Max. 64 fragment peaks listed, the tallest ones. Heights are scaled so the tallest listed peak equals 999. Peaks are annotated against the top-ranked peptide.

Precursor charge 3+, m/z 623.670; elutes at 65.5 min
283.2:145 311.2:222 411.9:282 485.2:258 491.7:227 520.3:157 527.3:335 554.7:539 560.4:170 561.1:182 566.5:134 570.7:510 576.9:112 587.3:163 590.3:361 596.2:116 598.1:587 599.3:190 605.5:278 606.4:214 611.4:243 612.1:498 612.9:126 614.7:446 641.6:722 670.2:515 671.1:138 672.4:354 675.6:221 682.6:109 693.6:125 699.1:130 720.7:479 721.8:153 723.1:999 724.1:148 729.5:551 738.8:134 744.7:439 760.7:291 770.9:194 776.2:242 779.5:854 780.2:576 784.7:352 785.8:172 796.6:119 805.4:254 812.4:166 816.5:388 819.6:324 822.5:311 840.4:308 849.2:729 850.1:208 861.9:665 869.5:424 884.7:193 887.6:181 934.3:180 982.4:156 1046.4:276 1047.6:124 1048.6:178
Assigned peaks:
y6 672.4
y7 729.5
y8 816.5
y9 887.6
y15^2+ 770.9
b7 812.4
b8 869.5
b9 982.4
b10^2+ 527.3
b11^2+ 570.7
b12^2+ 599.3
b16^2+ 805.4
b17^2+ 861.9
b3-H2O 311.2
b16-H2O^2+ 796.6
Top candidate: VNDQELLGIASGPESVIK [probable, 90%]
Theoretical neutral mass: 1867.9891 Da
Bonds covered: 9 of 17

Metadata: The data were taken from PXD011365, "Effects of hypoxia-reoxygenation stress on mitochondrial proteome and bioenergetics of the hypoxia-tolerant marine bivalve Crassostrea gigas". The origin of the sample is Magallana gigas. Sample details: material: gill mitochondria. enzyme=trypsin. Precursors were fragmented using CID. The fragment scans are low resolution (about ±0.5 m/z).